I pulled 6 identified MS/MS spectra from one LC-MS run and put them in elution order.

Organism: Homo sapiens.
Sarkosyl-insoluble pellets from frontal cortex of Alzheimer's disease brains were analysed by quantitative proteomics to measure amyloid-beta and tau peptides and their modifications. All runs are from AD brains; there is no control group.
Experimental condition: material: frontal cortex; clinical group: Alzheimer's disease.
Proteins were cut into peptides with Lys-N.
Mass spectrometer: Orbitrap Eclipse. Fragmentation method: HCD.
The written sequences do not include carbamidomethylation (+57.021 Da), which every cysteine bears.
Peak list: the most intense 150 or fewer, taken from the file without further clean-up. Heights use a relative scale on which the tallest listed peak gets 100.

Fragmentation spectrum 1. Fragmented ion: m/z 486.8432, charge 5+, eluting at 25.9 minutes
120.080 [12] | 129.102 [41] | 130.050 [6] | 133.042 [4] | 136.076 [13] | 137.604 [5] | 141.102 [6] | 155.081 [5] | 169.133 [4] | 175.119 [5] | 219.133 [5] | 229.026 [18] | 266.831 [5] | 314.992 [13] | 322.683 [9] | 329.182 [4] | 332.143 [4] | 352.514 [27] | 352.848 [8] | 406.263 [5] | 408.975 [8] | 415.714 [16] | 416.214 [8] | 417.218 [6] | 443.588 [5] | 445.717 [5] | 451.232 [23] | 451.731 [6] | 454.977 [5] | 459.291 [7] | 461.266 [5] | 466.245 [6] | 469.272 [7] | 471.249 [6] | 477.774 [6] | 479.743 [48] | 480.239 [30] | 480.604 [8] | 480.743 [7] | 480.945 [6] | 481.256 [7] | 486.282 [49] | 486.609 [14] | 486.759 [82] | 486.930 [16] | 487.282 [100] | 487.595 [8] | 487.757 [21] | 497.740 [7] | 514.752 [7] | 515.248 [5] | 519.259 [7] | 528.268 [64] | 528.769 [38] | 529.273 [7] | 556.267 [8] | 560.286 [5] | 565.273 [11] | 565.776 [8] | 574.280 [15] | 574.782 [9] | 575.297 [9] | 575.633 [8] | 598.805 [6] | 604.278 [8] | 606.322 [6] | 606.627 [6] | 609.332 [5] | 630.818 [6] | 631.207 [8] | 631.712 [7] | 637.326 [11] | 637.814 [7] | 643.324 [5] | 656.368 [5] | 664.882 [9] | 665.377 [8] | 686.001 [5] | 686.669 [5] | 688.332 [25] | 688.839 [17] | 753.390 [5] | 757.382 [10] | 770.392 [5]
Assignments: 175.119: y_1; 322.683: y_7(2+); 415.714: y_9(2+); 451.232: y_10(2+); 479.743: y_11(2+); 528.268: y_12(2+); 352.514: y_12(3+); 574.280: b_10(2+); 630.818: b_11(2+); 688.332: b_12(2+); 519.259: y_12-H2O(2+); 141.102: b_3-H2O(2+); 514.752: b_9-H2O(2+); 515.248: b_9-NH3(2+); 565.273: b_10-H2O(2+); 155.081: PG internal; 133.042: immonium C(cam); 352.848: y_12(3+) M+1; 416.214: y_9(2+) M+1; 451.731: y_10(2+) M+1; 528.769: y_12(2+) M+1; 529.273: y_12(2+) M+2; 565.776: b_10-H2O(2+) M+1; 574.782: b_10(2+) M+1; 688.839: b_12(2+) M+1
Best hit: KLGRCESQSTLDPGAGEARAGGGR
Confidence: 0.90

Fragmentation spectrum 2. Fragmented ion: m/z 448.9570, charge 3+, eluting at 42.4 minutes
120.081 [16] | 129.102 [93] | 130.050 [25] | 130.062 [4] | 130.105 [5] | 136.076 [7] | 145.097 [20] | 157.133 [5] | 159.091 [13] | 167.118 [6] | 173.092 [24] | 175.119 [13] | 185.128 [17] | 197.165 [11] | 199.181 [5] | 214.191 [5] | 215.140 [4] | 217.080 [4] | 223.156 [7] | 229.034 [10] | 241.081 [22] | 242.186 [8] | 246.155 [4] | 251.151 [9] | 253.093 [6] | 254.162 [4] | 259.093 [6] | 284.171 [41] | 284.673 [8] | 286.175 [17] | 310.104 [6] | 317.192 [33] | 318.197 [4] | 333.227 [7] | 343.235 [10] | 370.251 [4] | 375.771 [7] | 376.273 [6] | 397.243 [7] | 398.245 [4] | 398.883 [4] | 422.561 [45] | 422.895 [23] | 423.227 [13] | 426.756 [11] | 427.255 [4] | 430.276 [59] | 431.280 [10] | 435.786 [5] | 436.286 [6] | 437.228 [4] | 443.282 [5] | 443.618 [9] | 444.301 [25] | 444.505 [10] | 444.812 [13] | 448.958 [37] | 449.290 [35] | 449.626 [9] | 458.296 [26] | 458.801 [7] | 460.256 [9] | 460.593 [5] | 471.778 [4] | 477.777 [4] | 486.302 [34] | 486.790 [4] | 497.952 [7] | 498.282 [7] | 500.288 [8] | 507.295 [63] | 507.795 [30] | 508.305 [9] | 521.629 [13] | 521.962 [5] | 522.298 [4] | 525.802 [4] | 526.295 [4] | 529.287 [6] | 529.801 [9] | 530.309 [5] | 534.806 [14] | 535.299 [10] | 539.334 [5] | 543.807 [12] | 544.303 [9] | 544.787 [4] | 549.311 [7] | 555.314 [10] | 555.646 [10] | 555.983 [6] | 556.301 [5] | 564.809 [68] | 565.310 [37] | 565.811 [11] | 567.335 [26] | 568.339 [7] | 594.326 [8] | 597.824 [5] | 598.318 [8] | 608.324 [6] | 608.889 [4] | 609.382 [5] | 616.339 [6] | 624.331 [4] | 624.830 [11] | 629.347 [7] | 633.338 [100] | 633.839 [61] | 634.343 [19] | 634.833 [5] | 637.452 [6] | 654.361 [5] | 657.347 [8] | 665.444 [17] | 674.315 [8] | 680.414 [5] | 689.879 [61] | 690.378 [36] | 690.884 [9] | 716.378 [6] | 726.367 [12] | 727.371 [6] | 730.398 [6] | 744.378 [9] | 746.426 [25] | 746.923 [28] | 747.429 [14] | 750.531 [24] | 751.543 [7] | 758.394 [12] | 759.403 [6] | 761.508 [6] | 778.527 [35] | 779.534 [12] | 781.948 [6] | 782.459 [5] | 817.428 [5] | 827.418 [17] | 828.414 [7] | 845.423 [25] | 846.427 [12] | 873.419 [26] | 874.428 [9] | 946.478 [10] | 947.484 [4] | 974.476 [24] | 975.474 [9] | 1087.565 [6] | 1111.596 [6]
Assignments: 175.119: y_1; 246.155: y_2; 317.192: y_3; 430.276: y_4; 567.335: y_5; 284.171: y_5(2+); 680.414: y_6; 608.889: y_11(2+); 665.444: b_6; 333.227: b_6(2+); 778.527: b_7; 458.296: b_8(2+); 761.508: b_7-NH3; 637.452: a_6; 750.531: a_7; 443.282: precursor-NH3(3+); 448.958: precursor(3+); 284.673: y_5(2+) M+1; 318.197: y_3 M+1; 431.280: y_4 M+1; 449.290: precursor(3+) M+1; 449.626: precursor(3+) M+2; 458.801: b_8(2+) M+1; 568.339: y_5 M+1; 779.534: b_7 M+1
Best hit: KVRLPALHIAAR
Confidence: 0.99

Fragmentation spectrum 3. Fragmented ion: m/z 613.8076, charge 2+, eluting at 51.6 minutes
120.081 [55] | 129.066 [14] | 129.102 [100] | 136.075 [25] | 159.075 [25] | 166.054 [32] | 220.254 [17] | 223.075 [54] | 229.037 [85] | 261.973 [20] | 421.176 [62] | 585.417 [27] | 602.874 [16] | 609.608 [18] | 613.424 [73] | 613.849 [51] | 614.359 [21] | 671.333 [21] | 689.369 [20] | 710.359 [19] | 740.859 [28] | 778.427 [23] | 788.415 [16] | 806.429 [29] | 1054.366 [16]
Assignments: 166.054: y_1; 223.075: y_2; 421.176: y_4; 806.429: b_8; 159.075: y_2-CH4SO; 689.369: b_7-H2O; 788.415: b_8-H2O; 120.081: immonium F
Best hit: KVSFTGSVPTGM[Oxidation]
Confidence: 0.90

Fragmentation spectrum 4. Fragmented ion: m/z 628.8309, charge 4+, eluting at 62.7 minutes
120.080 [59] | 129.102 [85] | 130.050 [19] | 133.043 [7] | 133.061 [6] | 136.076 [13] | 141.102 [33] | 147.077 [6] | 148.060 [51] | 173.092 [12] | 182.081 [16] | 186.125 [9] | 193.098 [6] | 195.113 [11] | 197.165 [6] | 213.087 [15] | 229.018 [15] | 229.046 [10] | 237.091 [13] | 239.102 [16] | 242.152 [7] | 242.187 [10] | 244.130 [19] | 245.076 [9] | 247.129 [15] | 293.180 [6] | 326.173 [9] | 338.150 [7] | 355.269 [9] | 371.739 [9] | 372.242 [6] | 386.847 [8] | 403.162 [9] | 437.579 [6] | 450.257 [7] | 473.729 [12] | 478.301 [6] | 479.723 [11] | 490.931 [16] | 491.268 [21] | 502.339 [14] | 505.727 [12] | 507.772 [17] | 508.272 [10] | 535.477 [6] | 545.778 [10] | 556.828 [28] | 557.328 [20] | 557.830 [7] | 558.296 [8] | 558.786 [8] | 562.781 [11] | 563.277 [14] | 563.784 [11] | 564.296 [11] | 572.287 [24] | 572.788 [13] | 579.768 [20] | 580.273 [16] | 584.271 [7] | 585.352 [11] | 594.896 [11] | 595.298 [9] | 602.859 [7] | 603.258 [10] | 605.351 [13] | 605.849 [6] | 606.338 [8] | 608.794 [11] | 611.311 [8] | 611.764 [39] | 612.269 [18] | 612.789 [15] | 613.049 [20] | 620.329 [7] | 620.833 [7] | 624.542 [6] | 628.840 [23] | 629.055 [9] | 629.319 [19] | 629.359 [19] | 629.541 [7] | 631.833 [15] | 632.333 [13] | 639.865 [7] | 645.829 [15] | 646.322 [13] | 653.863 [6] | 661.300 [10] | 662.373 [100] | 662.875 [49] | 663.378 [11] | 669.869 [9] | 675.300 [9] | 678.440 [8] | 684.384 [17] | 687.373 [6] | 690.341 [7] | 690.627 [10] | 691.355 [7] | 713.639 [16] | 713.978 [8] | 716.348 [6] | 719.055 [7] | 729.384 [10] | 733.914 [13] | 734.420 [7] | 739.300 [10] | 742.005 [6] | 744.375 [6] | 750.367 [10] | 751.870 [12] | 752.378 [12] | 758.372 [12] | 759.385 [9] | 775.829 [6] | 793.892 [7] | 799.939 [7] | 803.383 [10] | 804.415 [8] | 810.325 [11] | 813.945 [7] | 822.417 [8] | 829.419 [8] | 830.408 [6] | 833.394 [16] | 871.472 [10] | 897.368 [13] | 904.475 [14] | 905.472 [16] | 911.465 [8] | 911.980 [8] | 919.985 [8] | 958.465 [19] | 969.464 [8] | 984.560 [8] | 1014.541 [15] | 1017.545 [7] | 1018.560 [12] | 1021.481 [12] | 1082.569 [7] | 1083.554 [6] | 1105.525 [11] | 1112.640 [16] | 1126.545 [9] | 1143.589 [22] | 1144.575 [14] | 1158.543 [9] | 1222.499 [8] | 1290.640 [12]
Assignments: 148.060: y_1; 247.129: y_2; 563.277: y_5; 691.355: y_6; 1021.481: y_9; 595.298: y_11(2+); 242.187: b_2; 355.269: b_3; 502.339: b_4; 1112.640: b_9; 556.828: b_9(2+); 605.351: b_10(2+); 662.373: b_11(2+); 911.465: b_16(2+); 130.050: y_1-H2O; 653.863: b_11-NH3(2+); 326.173: IDP internal; 611.311: PERID internal; 120.080: immonium F; 557.328: b_9(2+) M+1; 557.830: b_9(2+) M+2; 605.849: b_10(2+) M+1; 662.875: b_11(2+) M+1; 663.378: b_11(2+) M+2
Best hit: KLIFPERIDPNPADSQKSTQVE
Confidence: 0.99

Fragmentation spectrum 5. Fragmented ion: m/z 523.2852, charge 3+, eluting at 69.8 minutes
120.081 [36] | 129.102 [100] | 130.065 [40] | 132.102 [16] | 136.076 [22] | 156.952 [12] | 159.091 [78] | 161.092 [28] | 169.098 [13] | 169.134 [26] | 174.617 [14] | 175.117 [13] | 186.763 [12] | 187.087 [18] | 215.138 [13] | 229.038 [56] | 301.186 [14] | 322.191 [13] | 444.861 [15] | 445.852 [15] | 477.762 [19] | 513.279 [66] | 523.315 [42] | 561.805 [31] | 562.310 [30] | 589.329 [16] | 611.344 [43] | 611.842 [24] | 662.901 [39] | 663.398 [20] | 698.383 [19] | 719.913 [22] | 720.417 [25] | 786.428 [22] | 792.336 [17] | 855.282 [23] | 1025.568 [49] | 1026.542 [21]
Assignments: 161.092: y_2; 786.428: b_6; 477.762: b_8(2+); 1025.568: b_9; 513.279: b_9(2+); 561.805: b_10(2+); 611.344: b_11(2+); 159.091: immonium W; 562.310: b_10(2+) M+1; 611.842: b_11(2+) M+1
Best hit: KCLRLDPAAPVWAA
Confidence: 0.90

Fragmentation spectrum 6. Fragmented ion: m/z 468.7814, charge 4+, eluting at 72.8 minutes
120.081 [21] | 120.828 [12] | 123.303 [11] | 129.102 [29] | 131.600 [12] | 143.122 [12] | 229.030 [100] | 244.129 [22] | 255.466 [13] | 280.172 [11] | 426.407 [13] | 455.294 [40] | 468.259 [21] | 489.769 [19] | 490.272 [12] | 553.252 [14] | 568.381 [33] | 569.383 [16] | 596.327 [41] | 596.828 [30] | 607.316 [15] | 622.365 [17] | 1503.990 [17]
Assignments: 244.129: y_3; 622.365: y_6; 489.769: y_9(2+); 596.327: y_12(2+); 455.294: b_5; 568.381: b_6; 490.272: y_9(2+) M+1; 569.383: b_6 M+1; 596.828: y_12(2+) M+1
Best hit: KLAAAILGGVDQIHIKPGA
Confidence: 0.90